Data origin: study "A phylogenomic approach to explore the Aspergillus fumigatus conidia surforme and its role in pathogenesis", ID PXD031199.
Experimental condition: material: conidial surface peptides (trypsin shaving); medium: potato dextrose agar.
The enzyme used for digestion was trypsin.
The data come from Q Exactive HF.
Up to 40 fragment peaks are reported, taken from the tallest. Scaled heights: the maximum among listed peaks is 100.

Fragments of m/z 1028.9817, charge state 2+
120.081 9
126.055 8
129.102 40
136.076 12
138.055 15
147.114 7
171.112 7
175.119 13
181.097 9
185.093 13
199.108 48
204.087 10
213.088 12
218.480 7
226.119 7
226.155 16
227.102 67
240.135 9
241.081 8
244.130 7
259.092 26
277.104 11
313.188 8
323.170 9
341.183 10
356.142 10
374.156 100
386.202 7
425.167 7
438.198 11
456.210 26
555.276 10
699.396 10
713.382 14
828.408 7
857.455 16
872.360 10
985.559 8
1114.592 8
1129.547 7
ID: SPK[Formyl]DVSDDVKAGEIDVPEE, unlikely / [Formyl]-SPKDVSDDVKAGEIDVPEE, unlikely
What each peak is (best match): y(3) (374.156); b(4) (456.210); y(2)-H2O (259.092); b(2) (185.093); y(2) (277.104); b(4)-H2O (438.198); b(8) (872.360); y(3)-H2O (356.142); b(5) (555.276); b(3) (341.183); b(3)-H2O (323.170); a(3) (313.188); internal KAGE (386.202)